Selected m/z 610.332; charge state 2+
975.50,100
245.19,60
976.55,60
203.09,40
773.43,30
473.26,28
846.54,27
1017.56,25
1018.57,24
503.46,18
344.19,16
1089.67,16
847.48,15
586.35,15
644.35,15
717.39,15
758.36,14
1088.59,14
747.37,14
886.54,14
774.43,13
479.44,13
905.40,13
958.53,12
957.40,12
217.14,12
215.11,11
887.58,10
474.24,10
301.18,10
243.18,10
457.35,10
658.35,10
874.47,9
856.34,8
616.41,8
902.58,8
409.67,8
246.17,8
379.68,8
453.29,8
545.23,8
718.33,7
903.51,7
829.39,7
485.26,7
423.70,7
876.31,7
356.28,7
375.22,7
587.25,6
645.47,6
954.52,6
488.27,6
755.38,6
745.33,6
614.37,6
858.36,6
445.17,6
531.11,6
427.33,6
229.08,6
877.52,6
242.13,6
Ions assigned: 245.19 = y2, 473.26 = y4, 717.39 = y6, 902.58 = y8, 1017.56 = y9, 203.09 = b2, 375.22 = b4, 747.37 = b7, 846.54 = b8, 975.50 = b9, 488.27 = b9++, 1088.59 = b10, 356.28 = y3-H2O, 485.26 = b5-H2O, 829.39 = b8-NH3, 957.40 = b9-H2O, 958.53 = b9-NH3, 474.24 = y4 M+1, 718.33 = y6 M+1, 847.48 = b8 M+1, 976.55 = b9 M+1
Proposed sequence: TTDGKPFVELL
Match confidence: 99%
Elemental formula: C56H90N12O18
Share of listed intensity explained: 52%
Bonds covered: 8 of 10
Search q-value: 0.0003
Source protein: Fructose-bisphosphate aldolase 5, cytosolic (FBA5, O65581)
Peptide ends: one end was not made by the enzyme
Residues whose order the peaks leave open: P6-F7

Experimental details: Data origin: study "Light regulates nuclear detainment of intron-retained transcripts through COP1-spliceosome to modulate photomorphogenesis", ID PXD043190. Sample species: Arabidopsis thaliana. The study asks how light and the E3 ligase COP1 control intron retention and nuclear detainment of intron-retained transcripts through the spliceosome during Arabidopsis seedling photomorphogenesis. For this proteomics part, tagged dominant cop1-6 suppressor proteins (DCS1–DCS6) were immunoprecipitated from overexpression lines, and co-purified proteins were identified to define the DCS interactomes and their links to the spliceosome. Experimental condition: genotype: DCS5 overexpression (YFP tag); treatment: immunoprecipitation bait DCS5 (YFP tag). enzyme=trypsin. Which instrument and fragmentation? Orbitrap Fusion and HCD. Fragment m/z values are accurate only to about 0.5.